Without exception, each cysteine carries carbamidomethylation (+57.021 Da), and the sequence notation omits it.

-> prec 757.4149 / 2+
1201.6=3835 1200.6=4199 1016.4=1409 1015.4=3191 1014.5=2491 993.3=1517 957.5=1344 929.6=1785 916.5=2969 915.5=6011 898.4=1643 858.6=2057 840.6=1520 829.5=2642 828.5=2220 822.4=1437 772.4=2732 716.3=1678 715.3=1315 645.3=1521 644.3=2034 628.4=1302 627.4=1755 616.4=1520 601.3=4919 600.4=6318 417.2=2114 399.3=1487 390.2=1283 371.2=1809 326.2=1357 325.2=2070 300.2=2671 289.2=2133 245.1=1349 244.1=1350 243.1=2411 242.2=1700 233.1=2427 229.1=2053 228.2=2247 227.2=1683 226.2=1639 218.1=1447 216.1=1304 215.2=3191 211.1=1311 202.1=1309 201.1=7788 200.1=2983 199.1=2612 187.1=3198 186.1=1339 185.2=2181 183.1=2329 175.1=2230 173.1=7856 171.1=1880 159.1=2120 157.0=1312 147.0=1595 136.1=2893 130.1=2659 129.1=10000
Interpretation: SLLGEVE[+14.0157]QNLQAAK, probability 0.90
PTMs: methylation on E7
Theoretical neutral mass: 1512.8148 Da
Explained intensity: 42%
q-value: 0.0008
Species: Homo sapiens
Stretches of unproven order: S1-L2, N9-L10
Peak annotations:
  129.1 y1-H2O
  173.1 a2
  201.1 b2
  915.5 y8
  1200.6 y11
  1201.6 y11 isotope
  200.1 y2-H2O
  916.5 y8 isotope
  772.4 y7
  1014.5 y9
  183.1 b2-H2O
  289.2 y3
  417.2 y4
  644.3 y6
  371.2 b4
  898.4 y8-NH3
  147.0 y1
  399.3 y4-H2O
  218.1 y2

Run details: Taxon: Homo sapiens. Experimental condition: material: cervical cytology cells (ThinPrep liquid-based sample); method: Orbitrap Fusion, DDA. Proteins were cut into peptides with trypsin. The fragment scans are low resolution (about ±0.5 m/z).